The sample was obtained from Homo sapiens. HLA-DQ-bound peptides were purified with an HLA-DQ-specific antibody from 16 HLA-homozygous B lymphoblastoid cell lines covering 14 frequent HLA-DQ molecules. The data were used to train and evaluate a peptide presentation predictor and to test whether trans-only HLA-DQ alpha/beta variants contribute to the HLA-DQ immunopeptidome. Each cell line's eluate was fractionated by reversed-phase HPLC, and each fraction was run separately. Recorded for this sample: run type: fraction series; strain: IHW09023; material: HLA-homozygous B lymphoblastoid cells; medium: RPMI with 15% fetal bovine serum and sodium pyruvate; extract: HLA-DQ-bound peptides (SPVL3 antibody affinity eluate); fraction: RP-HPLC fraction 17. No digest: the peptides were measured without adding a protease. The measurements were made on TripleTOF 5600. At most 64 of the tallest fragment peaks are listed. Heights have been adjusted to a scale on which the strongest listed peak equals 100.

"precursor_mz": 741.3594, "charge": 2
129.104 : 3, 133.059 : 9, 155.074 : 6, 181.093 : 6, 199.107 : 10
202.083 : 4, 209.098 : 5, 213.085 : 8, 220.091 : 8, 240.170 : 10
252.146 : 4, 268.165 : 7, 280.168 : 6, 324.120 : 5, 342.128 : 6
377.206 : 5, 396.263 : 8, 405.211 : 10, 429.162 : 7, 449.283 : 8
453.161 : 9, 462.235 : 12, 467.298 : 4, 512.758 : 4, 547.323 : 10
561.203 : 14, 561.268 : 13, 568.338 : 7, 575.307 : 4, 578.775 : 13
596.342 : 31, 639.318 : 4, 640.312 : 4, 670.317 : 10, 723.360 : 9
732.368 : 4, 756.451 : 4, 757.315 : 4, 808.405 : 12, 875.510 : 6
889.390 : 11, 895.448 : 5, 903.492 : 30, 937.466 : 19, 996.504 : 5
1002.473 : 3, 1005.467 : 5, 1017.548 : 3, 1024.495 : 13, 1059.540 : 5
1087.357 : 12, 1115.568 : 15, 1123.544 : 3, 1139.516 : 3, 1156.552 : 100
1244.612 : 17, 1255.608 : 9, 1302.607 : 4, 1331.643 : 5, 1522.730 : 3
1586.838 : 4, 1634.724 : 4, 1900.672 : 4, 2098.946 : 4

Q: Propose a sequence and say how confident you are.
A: EPVPGIKAEPDESN (prob. 99%)

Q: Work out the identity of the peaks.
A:
y1	133.059
a2	199.107
y2-H2O	202.083
b2-H2O	209.098
int PD	213.085
y2	220.091
int PGI	268.165
int EPD-H2O	324.120
int EPD	342.128
int PGIK	396.263
b4-H2O	405.211
int PDES	429.162
b5-H2O	462.235
int PGIKA	467.298
y5	561.203
b6-H2O	575.307
y11++	578.775
int PGIKAE	596.342
precursor-H2O++	732.368
y8	889.390
b9-H2O	903.492
y9	1002.473
b11-H2O	1115.568
y11-NH3	1139.516
y11	1156.552
b12-H2O	1244.612
y12	1255.608
b13-H2O	1331.643

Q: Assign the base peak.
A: The ion y11 gives the peak at m/z 1156.552; it corresponds to the last 11 residues (PGIKAEPDESN), charge 1+.

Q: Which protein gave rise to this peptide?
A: Ubiquitin-conjugating enzyme E2 N (UBE2N, P61088), residues 18 to 31; it is shared, with other genes numbering 1.

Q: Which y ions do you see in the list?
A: y1, y2, y5, y8, y9, y11 and y12.